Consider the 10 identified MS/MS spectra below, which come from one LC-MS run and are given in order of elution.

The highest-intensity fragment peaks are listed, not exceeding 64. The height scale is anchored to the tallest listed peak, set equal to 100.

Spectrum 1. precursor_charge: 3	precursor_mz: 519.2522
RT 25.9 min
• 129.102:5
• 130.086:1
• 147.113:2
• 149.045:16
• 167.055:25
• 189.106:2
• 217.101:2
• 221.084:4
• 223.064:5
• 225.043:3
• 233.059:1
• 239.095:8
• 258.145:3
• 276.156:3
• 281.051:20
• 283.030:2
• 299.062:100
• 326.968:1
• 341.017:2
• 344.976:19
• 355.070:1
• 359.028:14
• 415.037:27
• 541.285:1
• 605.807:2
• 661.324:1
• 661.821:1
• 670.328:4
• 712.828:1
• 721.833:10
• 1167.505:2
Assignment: ICEEAFTRSKDEK (0.90)
Mass error: -0.0 ppm; Bond coverage: 6 of 12
Interpreted peaks:
• 129.102:5 y1-H2O
• 130.086:1 y1-NH3
• 147.113:2 y1
• 149.045:16 n/a
• 167.055:25 n/a
• 189.106:2 a2
• 217.101:2 b2
• 221.084:4 n/a
• 223.064:5 n/a
• 225.043:3 n/a
• 233.059:1 n/a
• 239.095:8 n/a
• 258.145:3 y2-H2O
• 276.156:3 y2
• 281.051:20 n/a
• 283.030:2 n/a
• 299.062:100 n/a
• 326.968:1 n/a
• 341.017:2 n/a
• 344.976:19 n/a
• 355.070:1 n/a
• 359.028:14 n/a
• 415.037:27 n/a
• 541.285:1 y9^2
• 605.807:2 y10^2
• 661.324:1 y11-H2O^2
• 661.821:1 y11-NH3^2
• 670.328:4 y11^2
• 712.828:1 y12-H2O^2
• 721.833:10 y12^2
• 1167.505:2 n/a

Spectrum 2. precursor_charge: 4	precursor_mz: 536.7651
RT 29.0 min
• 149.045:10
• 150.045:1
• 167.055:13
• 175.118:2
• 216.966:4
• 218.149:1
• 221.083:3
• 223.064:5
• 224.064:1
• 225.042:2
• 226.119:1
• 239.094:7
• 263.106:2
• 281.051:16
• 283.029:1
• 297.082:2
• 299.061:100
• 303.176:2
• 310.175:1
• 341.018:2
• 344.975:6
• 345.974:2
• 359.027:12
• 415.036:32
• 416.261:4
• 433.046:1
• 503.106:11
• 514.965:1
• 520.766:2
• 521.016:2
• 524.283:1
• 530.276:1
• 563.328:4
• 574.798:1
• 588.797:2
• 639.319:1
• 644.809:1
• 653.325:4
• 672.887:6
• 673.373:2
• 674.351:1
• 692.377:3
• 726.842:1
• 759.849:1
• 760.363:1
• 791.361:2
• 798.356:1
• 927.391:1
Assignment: YRRKPMSQEEM[+15.9949]EFIQR (0.90)
Mass error: +0.5 ppm; Bond coverage: 8 of 15
Interpreted peaks:
• 149.045:10 n/a
• 150.045:1 n/a
• 167.055:13 n/a
• 175.118:2 y1
• 216.966:4 n/a
• 218.149:1 n/a
• 221.083:3 n/a
• 223.064:5 n/a
• 224.064:1 n/a
• 225.042:2 n/a
• 226.119:1 n/a
• 239.094:7 n/a
• 263.106:2 n/a
• 281.051:16 n/a
• 283.029:1 n/a
• 297.082:2 n/a
• 299.061:100 n/a
• 303.176:2 y2
• 310.175:1 n/a
• 341.018:2 n/a
• 344.975:6 n/a
• 345.974:2 n/a
• 359.027:12 n/a
• 415.036:32 n/a
• 416.261:4 y3
• 433.046:1 n/a
• 503.106:11 n/a
• 514.965:1 n/a
• 520.766:2 parent-CH4SO^4
• 521.016:2 parent-CH4SO^4+i
• 524.283:1 b8^2
• 530.276:1 n/a
• 563.328:4 y4
• 574.798:1 n/a
• 588.797:2 b9^2
• 639.319:1 n/a
• 644.809:1 b10-NH3^2
• 653.325:4 b10^2
• 672.887:6 n/a
• 673.373:2 n/a
• 674.351:1 y5-H2O
• 692.377:3 y5
• 726.842:1 b11^2
• 759.849:1 n/a
• 760.363:1 n/a
• 791.361:2 b12^2
• 798.356:1 n/a
• 927.391:1 n/a

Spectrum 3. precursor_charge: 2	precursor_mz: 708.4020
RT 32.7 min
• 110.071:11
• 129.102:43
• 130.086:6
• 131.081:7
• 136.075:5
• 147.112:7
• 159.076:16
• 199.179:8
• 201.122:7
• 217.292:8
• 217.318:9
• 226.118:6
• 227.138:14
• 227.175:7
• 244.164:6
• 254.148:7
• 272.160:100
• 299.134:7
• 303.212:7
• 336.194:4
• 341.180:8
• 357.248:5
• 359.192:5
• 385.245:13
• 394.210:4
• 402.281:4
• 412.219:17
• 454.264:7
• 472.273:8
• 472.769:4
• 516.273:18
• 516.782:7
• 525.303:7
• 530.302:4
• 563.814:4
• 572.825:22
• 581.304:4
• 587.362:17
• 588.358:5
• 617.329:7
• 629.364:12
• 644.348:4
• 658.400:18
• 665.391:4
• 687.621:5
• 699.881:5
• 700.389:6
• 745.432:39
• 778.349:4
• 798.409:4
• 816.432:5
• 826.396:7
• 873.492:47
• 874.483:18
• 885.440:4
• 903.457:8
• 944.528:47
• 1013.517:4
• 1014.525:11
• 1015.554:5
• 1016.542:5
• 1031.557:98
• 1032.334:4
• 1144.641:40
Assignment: SAILSAQSAANVRK (0.99)
Mass error: +0.2 ppm; Bond coverage: 11 of 13
Interpreted peaks:
• 110.071:11 n/a
• 129.102:43 y1-H2O
• 130.086:6 y1-NH3
• 131.081:7 a2
• 136.075:5 n/a
• 147.112:7 y1
• 159.076:16 b2
• 199.179:8 int(IL-CO)
• 201.122:7 int(LS)
• 217.292:8 n/a
• 217.318:9 n/a
• 226.118:6 n/a
• 227.138:14 n/a
• 227.175:7 int(IL)
• 244.164:6 a3
• 254.148:7 b3-H2O
• 272.160:100 b3
• 299.134:7 n/a
• 303.212:7 y2
• 336.194:4 n/a
• 341.180:8 n/a
• 357.248:5 a4
• 359.192:5 n/a
• 385.245:13 b4
• 394.210:4 n/a
• 402.281:4 y3
• 412.219:17 n/a
• 454.264:7 b5-H2O
• 472.273:8 b5
• 472.769:4 y9^2
• 516.273:18 n/a
• 516.782:7 n/a
• 525.303:7 b6-H2O
• 530.302:4 n/a
• 563.814:4 y11-H2O^2
• 572.825:22 y11^2
• 581.304:4 n/a
• 587.362:17 y5
• 588.358:5 n/a
• 617.329:7 n/a
• 629.364:12 y12^2
• 644.348:4 n/a
• 658.400:18 y6
• 665.391:4 n/a
• 687.621:5 n/a
• 699.881:5 parent-NH3^2
• 700.389:6 parent-NH3^2+i
• 745.432:39 y7
• 778.349:4 n/a
• 798.409:4 n/a
• 816.432:5 n/a
• 826.396:7 n/a
• 873.492:47 y8
• 874.483:18 n/a
• 885.440:4 n/a
• 903.457:8 n/a
• 944.528:47 y9
• 1013.517:4 n/a
• 1014.525:11 b11
• 1015.554:5 n/a
• 1016.542:5 n/a
• 1031.557:98 y10
• 1032.334:4 n/a
• 1144.641:40 y11

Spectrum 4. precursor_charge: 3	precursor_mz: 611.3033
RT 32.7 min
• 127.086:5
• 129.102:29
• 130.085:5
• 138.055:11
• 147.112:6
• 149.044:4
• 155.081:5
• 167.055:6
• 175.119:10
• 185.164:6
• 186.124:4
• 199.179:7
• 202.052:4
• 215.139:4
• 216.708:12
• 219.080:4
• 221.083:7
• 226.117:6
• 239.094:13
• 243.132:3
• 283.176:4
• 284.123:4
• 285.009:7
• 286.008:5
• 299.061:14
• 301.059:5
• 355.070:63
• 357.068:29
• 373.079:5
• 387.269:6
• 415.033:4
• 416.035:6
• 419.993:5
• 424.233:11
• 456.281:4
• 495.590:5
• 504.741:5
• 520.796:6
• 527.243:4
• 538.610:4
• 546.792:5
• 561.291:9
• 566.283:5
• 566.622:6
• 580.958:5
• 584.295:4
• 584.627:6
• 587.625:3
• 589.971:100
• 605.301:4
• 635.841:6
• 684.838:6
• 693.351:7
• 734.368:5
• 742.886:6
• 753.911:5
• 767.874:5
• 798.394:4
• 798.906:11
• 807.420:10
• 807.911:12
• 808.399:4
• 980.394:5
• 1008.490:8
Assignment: AM[+15.9949]EVDTEERPRDLVR (0.90)
Mass error: -0.7 ppm; Bond coverage: 9 of 14
Interpreted peaks:
• 127.086:5 n/a
• 129.102:29 n/a
• 130.085:5 n/a
• 138.055:11 n/a
• 147.112:6 n/a
• 149.044:4 n/a
• 155.081:5 b2-CH4SO
• 167.055:6 n/a
• 175.119:10 y1
• 185.164:6 n/a
• 186.124:4 n/a
• 199.179:7 n/a
• 202.052:4 n/a
• 215.139:4 n/a
• 216.708:12 n/a
• 219.080:4 b2
• 221.083:7 n/a
• 226.117:6 n/a
• 239.094:13 n/a
• 243.132:3 n/a
• 283.176:4 n/a
• 284.123:4 b3-CH4SO
• 285.009:7 n/a
• 286.008:5 n/a
• 299.061:14 n/a
• 301.059:5 n/a
• 355.070:63 n/a
• 357.068:29 n/a
• 373.079:5 n/a
• 387.269:6 y3
• 415.033:4 n/a
• 416.035:6 n/a
• 419.993:5 n/a
• 424.233:11 n/a
• 456.281:4 y7^2
• 495.590:5 n/a
• 504.741:5 n/a
• 520.796:6 y8^2
• 527.243:4 n/a
• 538.610:4 y13^3
• 546.792:5 n/a
• 561.291:9 n/a
• 566.283:5 n/a
• 566.622:6 n/a
• 580.958:5 n/a
• 584.295:4 n/a
• 584.627:6 n/a
• 587.625:3 y14^3
• 589.971:100 parent-CH4SO^3
• 605.301:4 parent-H2O^3
• 635.841:6 y10^2
• 684.838:6 y11-NH3^2
• 693.351:7 y11^2
• 734.368:5 y12-NH3^2
• 742.886:6 y12^2
• 753.911:5 n/a
• 767.874:5 n/a
• 798.394:4 y13-H2O^2
• 798.906:11 y13-NH3^2
• 807.420:10 y13^2
• 807.911:12 n/a
• 808.399:4 n/a
• 980.394:5 n/a
• 1008.490:8 n/a

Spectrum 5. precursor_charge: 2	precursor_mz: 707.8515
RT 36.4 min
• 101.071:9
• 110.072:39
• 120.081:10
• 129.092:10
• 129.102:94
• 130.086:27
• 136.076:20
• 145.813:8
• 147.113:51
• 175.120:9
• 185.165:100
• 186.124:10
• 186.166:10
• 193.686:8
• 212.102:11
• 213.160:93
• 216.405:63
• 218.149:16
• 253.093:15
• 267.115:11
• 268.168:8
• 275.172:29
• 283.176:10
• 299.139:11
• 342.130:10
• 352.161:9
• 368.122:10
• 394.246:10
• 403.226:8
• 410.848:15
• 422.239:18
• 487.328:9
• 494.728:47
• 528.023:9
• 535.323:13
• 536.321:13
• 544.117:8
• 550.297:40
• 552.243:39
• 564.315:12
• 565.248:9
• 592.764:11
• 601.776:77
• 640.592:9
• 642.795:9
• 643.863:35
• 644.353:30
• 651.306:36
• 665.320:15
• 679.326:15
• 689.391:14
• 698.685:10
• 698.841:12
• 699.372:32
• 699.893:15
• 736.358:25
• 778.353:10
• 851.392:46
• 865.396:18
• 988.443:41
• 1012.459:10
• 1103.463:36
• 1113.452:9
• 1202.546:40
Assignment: IVVDHDADFQGAK (0.99)
Mass error: -0.3 ppm; Bond coverage: 12 of 12
Interpreted peaks:
• 101.071:9 Q immonium
• 110.072:39 H immonium
• 120.081:10 F immonium
• 129.092:10 n/a
• 129.102:94 y1-H2O
• 130.086:27 y1-NH3
• 136.076:20 n/a
• 145.813:8 n/a
• 147.113:51 y1
• 175.120:9 n/a
• 185.165:100 a2
• 186.124:10 n/a
• 186.166:10 a2+i
• 193.686:8 n/a
• 212.102:11 n/a
• 213.160:93 b2
• 216.405:63 n/a
• 218.149:16 y2
• 253.093:15 int(DH)
• 267.115:11 n/a
• 268.168:8 n/a
• 275.172:29 y3
• 283.176:10 n/a
• 299.139:11 n/a
• 342.130:10 n/a
• 352.161:9 int(VDH)
• 368.122:10 int(DHD)
• 394.246:10 n/a
• 403.226:8 y4
• 410.848:15 n/a
• 422.239:18 n/a
• 487.328:9 n/a
• 494.728:47 y9^2
• 528.023:9 n/a
• 535.323:13 n/a
• 536.321:13 a5
• 544.117:8 n/a
• 550.297:40 y5
• 552.243:39 y10^2
• 564.315:12 b5
• 565.248:9 n/a
• 592.764:11 y11-H2O^2
• 601.776:77 y11^2
• 640.592:9 n/a
• 642.795:9 y12-NH3^2
• 643.863:35 n/a
• 644.353:30 n/a
• 651.306:36 y12^2
• 665.320:15 y6
• 679.326:15 n/a
• 689.391:14 n/a
• 698.685:10 n/a
• 698.841:12 parent-H2O^2
• 699.372:32 n/a
• 699.893:15 n/a
• 736.358:25 y7
• 778.353:10 n/a
• 851.392:46 y8
• 865.396:18 b8
• 988.443:41 y9
• 1012.459:10 b9
• 1103.463:36 y10
• 1113.452:9 n/a
• 1202.546:40 y11

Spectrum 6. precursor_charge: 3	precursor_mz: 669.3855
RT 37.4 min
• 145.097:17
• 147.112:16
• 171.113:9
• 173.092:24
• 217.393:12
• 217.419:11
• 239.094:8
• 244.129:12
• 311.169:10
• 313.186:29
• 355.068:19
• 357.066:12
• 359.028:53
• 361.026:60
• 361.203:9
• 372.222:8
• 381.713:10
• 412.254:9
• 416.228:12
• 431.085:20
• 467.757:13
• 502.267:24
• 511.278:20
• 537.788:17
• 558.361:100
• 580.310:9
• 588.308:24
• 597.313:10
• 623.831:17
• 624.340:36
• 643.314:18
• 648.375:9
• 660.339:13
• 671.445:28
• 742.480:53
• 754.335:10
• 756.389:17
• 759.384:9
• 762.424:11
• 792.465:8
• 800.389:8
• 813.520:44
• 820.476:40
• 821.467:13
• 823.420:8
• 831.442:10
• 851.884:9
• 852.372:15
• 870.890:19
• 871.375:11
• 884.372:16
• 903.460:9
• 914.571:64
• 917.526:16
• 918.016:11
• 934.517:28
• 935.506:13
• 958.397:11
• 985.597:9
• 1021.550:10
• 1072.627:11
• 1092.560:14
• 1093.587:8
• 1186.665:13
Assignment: ATPRPTPVNSATAALPSKVK (0.99)
Mass error: +1.3 ppm; Bond coverage: 12 of 19
Interpreted peaks:
• 145.097:17 a2
• 147.112:16 y1
• 171.113:9 n/a
• 173.092:24 b2
• 217.393:12 n/a
• 217.419:11 n/a
• 239.094:8 n/a
• 244.129:12 int(ATA)
• 311.169:10 int(PVN)
• 313.186:29 int(PSK)
• 355.068:19 n/a
• 357.066:12 n/a
• 359.028:53 n/a
• 361.026:60 n/a
• 361.203:9 b7^2
• 372.222:8 n/a
• 381.713:10 n/a
• 412.254:9 int(PSKV)
• 416.228:12 n/a
• 431.085:20 n/a
• 467.757:13 b9^2
• 502.267:24 b10-H2O^2
• 511.278:20 b10^2
• 537.788:17 b11-H2O^2
• 558.361:100 y5
• 580.310:9 n/a
• 588.308:24 b12-H2O^2
• 597.313:10 b12^2
• 623.831:17 b13-H2O^2
• 624.340:36 b6
• 643.314:18 n/a
• 648.375:9 n/a
• 660.339:13 n/a
• 671.445:28 y6
• 742.480:53 y7
• 754.335:10 n/a
• 756.389:17 n/a
• 759.384:9 n/a
• 762.424:11 n/a
• 792.465:8 n/a
• 800.389:8 n/a
• 813.520:44 y8
• 820.476:40 b8
• 821.467:13 n/a
• 823.420:8 n/a
• 831.442:10 n/a
• 851.884:9 n/a
• 852.372:15 n/a
• 870.890:19 n/a
• 871.375:11 n/a
• 884.372:16 n/a
• 903.460:9 n/a
• 914.571:64 y9
• 917.526:16 y18^2
• 918.016:11 n/a
• 934.517:28 b9
• 935.506:13 n/a
• 958.397:11 n/a
• 985.597:9 y10
• 1021.550:10 b10
• 1072.627:11 y11
• 1092.560:14 b11
• 1093.587:8 n/a
• 1186.665:13 y12

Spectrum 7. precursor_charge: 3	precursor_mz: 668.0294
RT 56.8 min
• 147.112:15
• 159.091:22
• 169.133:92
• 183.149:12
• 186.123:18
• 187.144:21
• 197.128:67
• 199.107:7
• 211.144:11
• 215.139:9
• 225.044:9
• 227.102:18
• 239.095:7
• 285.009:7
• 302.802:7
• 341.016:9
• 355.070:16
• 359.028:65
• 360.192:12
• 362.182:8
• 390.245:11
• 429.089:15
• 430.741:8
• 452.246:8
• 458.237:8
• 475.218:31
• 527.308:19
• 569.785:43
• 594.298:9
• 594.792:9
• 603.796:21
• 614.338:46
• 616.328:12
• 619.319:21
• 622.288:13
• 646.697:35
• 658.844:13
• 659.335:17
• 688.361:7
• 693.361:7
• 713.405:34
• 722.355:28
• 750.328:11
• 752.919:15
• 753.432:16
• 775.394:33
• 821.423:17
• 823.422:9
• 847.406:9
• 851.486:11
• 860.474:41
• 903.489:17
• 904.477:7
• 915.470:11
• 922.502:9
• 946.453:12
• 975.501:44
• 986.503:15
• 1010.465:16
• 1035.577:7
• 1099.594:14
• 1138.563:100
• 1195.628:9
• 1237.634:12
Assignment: VRM[+15.9949]NVLADALKSINNAEK (0.90)
Mass error: -0.7 ppm; Bond coverage: 7 of 17
Interpreted peaks:
• 147.112:15 y1
• 159.091:22 n/a
• 169.133:92 n/a
• 183.149:12 n/a
• 186.123:18 n/a
• 187.144:21 n/a
• 197.128:67 n/a
• 199.107:7 n/a
• 211.144:11 n/a
• 215.139:9 n/a
• 225.044:9 n/a
• 227.102:18 n/a
• 239.095:7 n/a
• 285.009:7 n/a
• 302.802:7 n/a
• 341.016:9 n/a
• 355.070:16 n/a
• 359.028:65 n/a
• 360.192:12 n/a
• 362.182:8 n/a
• 390.245:11 n/a
• 429.089:15 n/a
• 430.741:8 n/a
• 452.246:8 y8^2
• 458.237:8 b8^2
• 475.218:31 n/a
• 527.308:19 n/a
• 569.785:43 n/a
• 594.298:9 n/a
• 594.792:9 n/a
• 603.796:21 n/a
• 614.338:46 b11^2
• 616.328:12 b5
• 619.319:21 n/a
• 622.288:13 n/a
• 646.697:35 parent-CH4SO^3
• 658.844:13 n/a
• 659.335:17 n/a
• 688.361:7 y6
• 693.361:7 n/a
• 713.405:34 n/a
• 722.355:28 n/a
• 750.328:11 n/a
• 752.919:15 n/a
• 753.432:16 n/a
• 775.394:33 y7
• 821.423:17 n/a
• 823.422:9 n/a
• 847.406:9 n/a
• 851.486:11 n/a
• 860.474:41 n/a
• 903.489:17 y8
• 904.477:7 n/a
• 915.470:11 b8
• 922.502:9 n/a
• 946.453:12 n/a
• 975.501:44 n/a
• 986.503:15 b9
• 1010.465:16 n/a
• 1035.577:7 n/a
• 1099.594:14 b10
• 1138.563:100 n/a
• 1195.628:9 n/a
• 1237.634:12 n/a

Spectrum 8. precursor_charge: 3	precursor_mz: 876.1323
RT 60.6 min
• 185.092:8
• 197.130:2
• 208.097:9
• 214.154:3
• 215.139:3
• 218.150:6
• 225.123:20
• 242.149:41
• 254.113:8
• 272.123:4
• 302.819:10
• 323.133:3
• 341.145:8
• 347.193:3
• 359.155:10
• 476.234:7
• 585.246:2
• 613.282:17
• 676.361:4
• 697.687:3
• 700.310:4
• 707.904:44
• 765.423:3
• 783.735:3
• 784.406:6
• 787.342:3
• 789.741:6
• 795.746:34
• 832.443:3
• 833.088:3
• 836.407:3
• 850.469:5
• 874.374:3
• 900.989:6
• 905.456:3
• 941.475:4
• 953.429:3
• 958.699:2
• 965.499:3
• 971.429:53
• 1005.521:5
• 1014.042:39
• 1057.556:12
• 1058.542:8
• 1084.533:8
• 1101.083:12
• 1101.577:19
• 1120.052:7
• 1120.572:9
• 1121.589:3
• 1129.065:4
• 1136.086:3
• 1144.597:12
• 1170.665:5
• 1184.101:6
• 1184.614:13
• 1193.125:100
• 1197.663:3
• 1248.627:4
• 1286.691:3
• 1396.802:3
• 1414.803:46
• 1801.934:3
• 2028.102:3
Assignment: LQPSSSPETGLDPFPSRILKEEAK (0.99)
Mass error: +3.8 ppm; Bond coverage: 14 of 23
Interpreted peaks:
• 185.092:8 int(PS)
• 197.130:2 n/a
• 208.097:9 n/a
• 214.154:3 a2
• 215.139:3 n/a
• 218.150:6 y2
• 225.123:20 b2-NH3
• 242.149:41 b2
• 254.113:8 int(PSS-H2O)
• 272.123:4 int(PSS)
• 302.819:10 n/a
• 323.133:3 n/a
• 341.145:8 n/a
• 347.193:3 y3
• 359.155:10 int(PSSS)
• 476.234:7 y4
• 585.246:2 int(PSSSPE)
• 613.282:17 int(PETGLD)
• 676.361:4 n/a
• 697.687:3 n/a
• 700.310:4 n/a
• 707.904:44 y12^2
• 765.423:3 y13^2
• 783.735:3 n/a
• 784.406:6 n/a
• 787.342:3 n/a
• 789.741:6 n/a
• 795.746:34 y22^3
• 832.443:3 n/a
• 833.088:3 n/a
• 836.407:3 n/a
• 850.469:5 y15^2
• 874.374:3 n/a
• 900.989:6 y16^2
• 905.456:3 n/a
• 941.475:4 n/a
• 953.429:3 n/a
• 958.699:2 n/a
• 965.499:3 y17^2
• 971.429:53 n/a
• 1005.521:5 y18-NH3^2
• 1014.042:39 y18^2
• 1057.556:12 y19^2
• 1058.542:8 n/a
• 1084.533:8 n/a
• 1101.083:12 y20^2
• 1101.577:19 y20^2+i
• 1120.052:7 n/a
• 1120.572:9 n/a
• 1121.589:3 n/a
• 1129.065:4 n/a
• 1136.086:3 y21-NH3^2
• 1144.597:12 y21^2
• 1170.665:5 y10
• 1184.101:6 y22-H2O^2
• 1184.614:13 y22-NH3^2
• 1193.125:100 y22^2
• 1197.663:3 n/a
• 1248.627:4 y23-NH3^2
• 1286.691:3 n/a
• 1396.802:3 y12-H2O
• 1414.803:46 y12
• 1801.934:3 n/a
• 2028.102:3 n/a

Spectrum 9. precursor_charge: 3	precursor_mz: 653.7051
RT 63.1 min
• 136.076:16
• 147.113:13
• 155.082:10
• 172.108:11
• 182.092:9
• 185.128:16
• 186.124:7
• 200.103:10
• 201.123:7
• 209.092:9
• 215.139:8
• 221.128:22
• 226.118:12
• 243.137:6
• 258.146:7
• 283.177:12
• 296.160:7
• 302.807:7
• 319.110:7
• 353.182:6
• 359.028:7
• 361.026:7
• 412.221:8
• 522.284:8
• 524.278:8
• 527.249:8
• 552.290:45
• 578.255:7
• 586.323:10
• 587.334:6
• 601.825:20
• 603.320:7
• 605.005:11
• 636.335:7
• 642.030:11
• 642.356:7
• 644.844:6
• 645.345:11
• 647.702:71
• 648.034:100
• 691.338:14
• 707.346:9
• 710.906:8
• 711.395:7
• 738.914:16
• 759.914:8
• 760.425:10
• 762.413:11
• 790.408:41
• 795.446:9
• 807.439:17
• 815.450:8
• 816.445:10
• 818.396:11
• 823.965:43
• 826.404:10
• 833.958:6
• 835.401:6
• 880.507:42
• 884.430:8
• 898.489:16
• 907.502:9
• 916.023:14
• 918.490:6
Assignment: QAIGIALETRRLDVFEK (0.90)
Mass error: -0.7 ppm; Bond coverage: 6 of 16
Interpreted peaks:
• 136.076:16 n/a
• 147.113:13 y1
• 155.082:10 n/a
• 172.108:11 a2
• 182.092:9 b2-H2O
• 185.128:16 int(AI)
• 186.124:7 n/a
• 200.103:10 b2
• 201.123:7 n/a
• 209.092:9 n/a
• 215.139:8 n/a
• 221.128:22 n/a
• 226.118:12 n/a
• 243.137:6 n/a
• 258.146:7 y2-H2O
• 283.177:12 n/a
• 296.160:7 b3-NH3
• 302.807:7 n/a
• 319.110:7 n/a
• 353.182:6 b4-NH3
• 359.028:7 n/a
• 361.026:7 n/a
• 412.221:8 n/a
• 522.284:8 n/a
• 524.278:8 n/a
• 527.249:8 n/a
• 552.290:45 n/a
• 578.255:7 n/a
• 586.323:10 n/a
• 587.334:6 n/a
• 601.825:20 n/a
• 603.320:7 n/a
• 605.005:11 n/a
• 636.335:7 n/a
• 642.030:11 n/a
• 642.356:7 n/a
• 644.844:6 n/a
• 645.345:11 n/a
• 647.702:71 parent-H2O^3
• 648.034:100 parent-NH3^3
• 691.338:14 n/a
• 707.346:9 n/a
• 710.906:8 n/a
• 711.395:7 n/a
• 738.914:16 y12^2
• 759.914:8 n/a
• 760.425:10 b14-NH3^2
• 762.413:11 n/a
• 790.408:41 n/a
• 795.446:9 y13^2
• 807.439:17 n/a
• 815.450:8 y14-NH3^2
• 816.445:10 n/a
• 818.396:11 n/a
• 823.965:43 y14^2
• 826.404:10 n/a
• 833.958:6 b15-NH3^2
• 835.401:6 n/a
• 880.507:42 y15^2
• 884.430:8 n/a
• 898.489:16 b16-NH3^2
• 907.502:9 n/a
• 916.023:14 y16^2
• 918.490:6 n/a

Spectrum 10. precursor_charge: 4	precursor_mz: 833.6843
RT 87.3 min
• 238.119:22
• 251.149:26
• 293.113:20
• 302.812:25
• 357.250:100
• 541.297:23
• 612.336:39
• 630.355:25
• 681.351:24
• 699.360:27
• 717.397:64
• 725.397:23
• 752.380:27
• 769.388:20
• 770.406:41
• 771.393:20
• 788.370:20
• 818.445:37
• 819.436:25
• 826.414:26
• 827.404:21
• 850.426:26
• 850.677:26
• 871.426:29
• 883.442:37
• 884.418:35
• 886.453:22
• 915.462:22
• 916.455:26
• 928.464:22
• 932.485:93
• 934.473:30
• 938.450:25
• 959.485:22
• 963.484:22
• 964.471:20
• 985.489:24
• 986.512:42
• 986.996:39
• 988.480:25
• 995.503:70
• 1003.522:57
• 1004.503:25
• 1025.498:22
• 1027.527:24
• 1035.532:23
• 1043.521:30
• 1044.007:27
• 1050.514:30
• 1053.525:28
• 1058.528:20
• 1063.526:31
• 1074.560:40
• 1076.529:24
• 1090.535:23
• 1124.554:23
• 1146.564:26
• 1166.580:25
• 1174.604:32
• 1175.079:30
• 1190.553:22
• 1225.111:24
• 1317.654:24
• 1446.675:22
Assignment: ASPSATLAALTGSTISNTLKEDQAANTSCGLPLK (0.90)
Mass error: +3.1 ppm; Bond coverage: 14 of 33
Interpreted peaks:
• 238.119:22 b3-H2O
• 251.149:26 n/a
• 293.113:20 n/a
• 302.812:25 n/a
• 357.250:100 y3
• 541.297:23 int(PSATLA)
• 612.336:39 n/a
• 630.355:25 y6
• 681.351:24 b8-H2O
• 699.360:27 b8
• 717.397:64 y7
• 725.397:23 n/a
• 752.380:27 b9-H2O
• 769.388:20 n/a
• 770.406:41 b9
• 771.393:20 n/a
• 788.370:20 n/a
• 818.445:37 y8
• 819.436:25 n/a
• 826.414:26 n/a
• 827.404:21 n/a
• 850.426:26 n/a
• 850.677:26 n/a
• 871.426:29 n/a
• 883.442:37 n/a
• 884.418:35 n/a
• 886.453:22 y17-NH3^2
• 915.462:22 y9-NH3
• 916.455:26 n/a
• 928.464:22 n/a
• 932.485:93 y9
• 934.473:30 n/a
• 938.450:25 n/a
• 959.485:22 n/a
• 963.484:22 n/a
• 964.471:20 n/a
• 985.489:24 n/a
• 986.512:42 y10-NH3
• 986.996:39 y19-NH3^2
• 988.480:25 n/a
• 995.503:70 y19^2
• 1003.522:57 y10
• 1004.503:25 n/a
• 1025.498:22 n/a
• 1027.527:24 n/a
• 1035.532:23 n/a
• 1043.521:30 y20-NH3^2
• 1044.007:27 n/a
• 1050.514:30 n/a
• 1053.525:28 n/a
• 1058.528:20 n/a
• 1063.526:31 n/a
• 1074.560:40 y11
• 1076.529:24 n/a
• 1090.535:23 n/a
• 1124.554:23 n/a
• 1146.564:26 n/a
• 1166.580:25 n/a
• 1174.604:32 y23^2
• 1175.079:30 n/a
• 1190.553:22 n/a
• 1225.111:24 y24^2
• 1317.654:24 y13
• 1446.675:22 y14

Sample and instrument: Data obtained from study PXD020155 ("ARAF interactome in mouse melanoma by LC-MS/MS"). The sample was sourced from Mus musculus. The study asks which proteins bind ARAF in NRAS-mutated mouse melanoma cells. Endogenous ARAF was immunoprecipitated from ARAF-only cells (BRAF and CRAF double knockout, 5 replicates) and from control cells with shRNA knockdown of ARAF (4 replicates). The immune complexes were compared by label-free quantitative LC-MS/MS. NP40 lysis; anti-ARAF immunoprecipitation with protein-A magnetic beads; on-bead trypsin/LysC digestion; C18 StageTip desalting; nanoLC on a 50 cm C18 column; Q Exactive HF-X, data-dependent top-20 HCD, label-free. Experimental condition: strain: NRAS-mutated mouse melanoma cells; material: cultured melanoma cells; medium: HAM F-12 with 10% fetal bovine serum; extract: anti-ARAF immunoprecipitation, on-bead tryptic digest. Digest: trypsin. Tandem mass spectra were obtained on Q Exactive HF-X by means of HCD fragmentation.